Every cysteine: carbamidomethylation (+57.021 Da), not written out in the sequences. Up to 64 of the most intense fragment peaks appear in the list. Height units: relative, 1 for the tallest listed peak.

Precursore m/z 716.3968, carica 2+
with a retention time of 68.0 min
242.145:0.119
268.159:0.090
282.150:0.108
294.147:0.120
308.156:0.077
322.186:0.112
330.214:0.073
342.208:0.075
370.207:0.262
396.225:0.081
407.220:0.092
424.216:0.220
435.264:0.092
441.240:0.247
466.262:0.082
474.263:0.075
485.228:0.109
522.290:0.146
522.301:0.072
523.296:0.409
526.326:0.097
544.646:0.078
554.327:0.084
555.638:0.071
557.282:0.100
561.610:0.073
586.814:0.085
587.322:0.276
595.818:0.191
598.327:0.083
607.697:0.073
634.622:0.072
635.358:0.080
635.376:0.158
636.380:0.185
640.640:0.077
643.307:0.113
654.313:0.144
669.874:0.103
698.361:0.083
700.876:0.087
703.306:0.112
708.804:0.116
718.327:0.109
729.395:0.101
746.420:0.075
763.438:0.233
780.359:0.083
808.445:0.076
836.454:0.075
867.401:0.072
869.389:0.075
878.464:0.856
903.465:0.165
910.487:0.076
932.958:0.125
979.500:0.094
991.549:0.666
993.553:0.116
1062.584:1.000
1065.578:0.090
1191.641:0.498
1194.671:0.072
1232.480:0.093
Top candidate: GALQAIDQLSLFR
ID confidence: very strong
Chemical formula: C64H106N18O19
Calculated monoisotopic mass: 1430.7882 Da
Precursor error: -6.4 ppm
Explained intensity: 55%
Bonds covered: 9 of 12
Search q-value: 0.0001
Explained peaks: b3 242.145, y2 322.186, a4 342.208, b4 370.207, b5-NH3 424.216, y3 435.264, b5 441.240, y4 522.301, y9-NH3++ 523.296, a6 526.326, b6 554.327, y10-H2O++ 586.814, y10-NH3++ 587.322, y10++ 595.818, y5 635.376, y6-NH3 746.420, y6 763.438, y7 878.464, b9 910.487, b10-H2O 979.500, y8 991.549, y9 1062.584

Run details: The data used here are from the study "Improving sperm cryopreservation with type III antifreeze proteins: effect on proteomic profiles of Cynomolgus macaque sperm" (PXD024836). Experimental condition: organism: Macaca fascicularis; material: sperm. The digestion used trypsin. Acquired on timsTOF Pro.